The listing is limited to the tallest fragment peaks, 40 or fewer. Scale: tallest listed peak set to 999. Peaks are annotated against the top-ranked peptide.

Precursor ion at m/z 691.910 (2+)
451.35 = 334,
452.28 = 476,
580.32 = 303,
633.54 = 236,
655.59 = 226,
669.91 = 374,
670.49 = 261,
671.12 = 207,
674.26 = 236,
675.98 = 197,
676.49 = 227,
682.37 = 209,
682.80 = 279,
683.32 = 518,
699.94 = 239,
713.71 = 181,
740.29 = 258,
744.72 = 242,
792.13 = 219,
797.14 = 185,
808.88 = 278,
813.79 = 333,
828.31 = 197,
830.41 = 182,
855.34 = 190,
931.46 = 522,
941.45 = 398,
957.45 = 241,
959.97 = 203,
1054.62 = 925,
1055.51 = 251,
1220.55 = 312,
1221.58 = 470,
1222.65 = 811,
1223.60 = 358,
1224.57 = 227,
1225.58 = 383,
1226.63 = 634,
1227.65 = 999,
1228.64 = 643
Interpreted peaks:
* 452.28 = b1
* 682.37 = b3-H2O
* 682.80 = prec-H2O++
* 683.32 = y7
* 740.29 = b4-NH3
* 828.31 = b5
* 830.41 = y8
* 931.46 = y9
* 941.45 = b6
* 1054.62 = b7
* 1055.51 = b7 isotope
Proposed peptide: [TMTpro]-FTFGALLPGR - 99%
Calculated mass: 1381.8043 Da | Cleavages seen: 6 of 9 | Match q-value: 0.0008 | Observed mass: 1381.805 Da

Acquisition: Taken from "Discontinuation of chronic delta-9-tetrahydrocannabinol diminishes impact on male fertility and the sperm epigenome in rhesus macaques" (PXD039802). Source organism: Macaca mulatta. Conditions of this sample: run type: fraction series; material: seminal fluid; mixed conditions: pre-THC, moderate THC, heavy THC and post-discontinuation samples plus pooled reference. Proteins were cut into peptides with trypsin. Instrument used: Orbitrap Fusion. Low-resolution MS/MS; allow 0.5 m/z on fragment masses.